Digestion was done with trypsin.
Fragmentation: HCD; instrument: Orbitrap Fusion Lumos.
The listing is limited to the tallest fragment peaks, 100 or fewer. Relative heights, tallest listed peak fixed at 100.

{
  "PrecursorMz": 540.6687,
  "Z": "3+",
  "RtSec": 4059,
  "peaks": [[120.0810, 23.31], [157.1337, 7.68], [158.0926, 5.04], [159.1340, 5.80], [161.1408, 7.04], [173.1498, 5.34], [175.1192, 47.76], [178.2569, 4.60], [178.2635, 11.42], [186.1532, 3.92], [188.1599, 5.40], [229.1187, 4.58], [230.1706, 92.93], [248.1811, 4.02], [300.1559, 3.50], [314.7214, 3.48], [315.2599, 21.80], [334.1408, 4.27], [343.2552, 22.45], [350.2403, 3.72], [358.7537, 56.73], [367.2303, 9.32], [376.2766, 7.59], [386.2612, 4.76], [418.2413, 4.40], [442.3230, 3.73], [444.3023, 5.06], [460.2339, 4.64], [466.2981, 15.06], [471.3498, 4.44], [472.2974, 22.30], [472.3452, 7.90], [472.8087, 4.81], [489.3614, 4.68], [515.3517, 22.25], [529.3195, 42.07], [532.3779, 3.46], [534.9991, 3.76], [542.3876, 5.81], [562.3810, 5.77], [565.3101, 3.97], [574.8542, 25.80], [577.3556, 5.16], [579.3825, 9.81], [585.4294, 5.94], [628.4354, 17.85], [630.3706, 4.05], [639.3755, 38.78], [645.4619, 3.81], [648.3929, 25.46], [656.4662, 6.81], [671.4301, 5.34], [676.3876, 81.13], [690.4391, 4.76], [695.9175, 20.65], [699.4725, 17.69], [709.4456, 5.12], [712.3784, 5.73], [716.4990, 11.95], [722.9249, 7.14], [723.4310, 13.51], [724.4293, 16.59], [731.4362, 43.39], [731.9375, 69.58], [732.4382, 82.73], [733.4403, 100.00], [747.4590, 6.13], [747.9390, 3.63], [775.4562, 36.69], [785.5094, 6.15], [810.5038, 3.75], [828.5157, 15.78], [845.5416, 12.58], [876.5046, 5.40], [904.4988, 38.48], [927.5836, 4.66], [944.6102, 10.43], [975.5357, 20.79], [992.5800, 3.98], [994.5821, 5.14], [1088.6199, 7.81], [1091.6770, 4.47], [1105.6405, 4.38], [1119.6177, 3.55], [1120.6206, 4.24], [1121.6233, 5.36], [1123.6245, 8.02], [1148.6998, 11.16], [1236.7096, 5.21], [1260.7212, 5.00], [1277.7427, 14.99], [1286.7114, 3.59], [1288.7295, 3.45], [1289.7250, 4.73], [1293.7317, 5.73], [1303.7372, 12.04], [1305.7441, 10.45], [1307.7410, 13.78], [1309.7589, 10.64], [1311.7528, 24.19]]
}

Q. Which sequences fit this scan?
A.
1. (+229.16)-IEGFVEALK(+229.16)R, 99%

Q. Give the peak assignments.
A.
175.1192: y1
532.3779: y2
645.4619: y3
716.4990: y4
358.7537: y4++
845.5416: y5
944.6102: y6
472.8087: y6++
1091.6770: y7
1148.6998: y8
574.8542: y8++
1277.7427: y9
639.3755: y9++
343.2552: b1
472.2974: b2
529.3195: b3
676.3876: b4
775.4562: b5
904.4988: b6
975.5357: b7
1088.6199: b8
158.0926: y1-NH3
515.3517: y2-NH3
628.4354: y3-NH3
314.7214: y3-NH3++
699.4725: y4-NH3
350.2403: y4-NH3++
828.5157: y5-NH3
927.5836: y6-NH3
1260.7212: y9-NH3
630.3706: y9-H2O++
315.2599: a1
444.3023: a2
648.3929: a4
747.4590: a5
876.5046: a6
810.5038: prec++
229.1187: VE internal
300.1559: VEA internal
334.1408: EGF internal
471.3498: LK(+229.16) internal
542.3876: ALK(+229.16) internal
671.4301: EALK(+229.16) internal
120.0810: imm F
230.1706: whole tag

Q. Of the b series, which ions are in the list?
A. b1, b2, b3, b4, b5, b6, b7 and b8.